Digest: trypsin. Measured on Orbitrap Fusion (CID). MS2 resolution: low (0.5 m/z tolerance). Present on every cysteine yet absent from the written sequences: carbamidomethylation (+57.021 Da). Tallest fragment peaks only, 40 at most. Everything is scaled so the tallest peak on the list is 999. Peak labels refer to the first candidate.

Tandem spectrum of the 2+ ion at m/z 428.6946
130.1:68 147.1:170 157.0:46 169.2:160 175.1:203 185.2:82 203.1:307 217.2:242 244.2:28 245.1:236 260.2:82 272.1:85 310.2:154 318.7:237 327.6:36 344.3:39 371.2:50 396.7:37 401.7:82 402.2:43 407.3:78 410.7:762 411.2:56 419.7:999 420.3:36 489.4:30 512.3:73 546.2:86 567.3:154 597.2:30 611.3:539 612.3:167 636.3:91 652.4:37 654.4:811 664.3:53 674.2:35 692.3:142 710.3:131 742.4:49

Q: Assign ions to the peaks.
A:
130.1,y1-NH3
147.1,y1
175.1,a2
185.2,b2-H2O
203.1,b2
260.2,y2
272.1,b3-H2O
318.7,y5-H2O^2
327.6,y5^2
371.2,y6^2
407.3,y3
419.7,precursor-H2O^2
567.3,y4
597.2,b5
636.3,y5-H2O
654.4,y5
692.3,b6-H2O
710.3,b6

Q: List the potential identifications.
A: {"DSSCFLK": "99%"}

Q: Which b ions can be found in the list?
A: b2, b5 and b6.

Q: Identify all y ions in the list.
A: y1, y2, y3, y4, y5 and y6.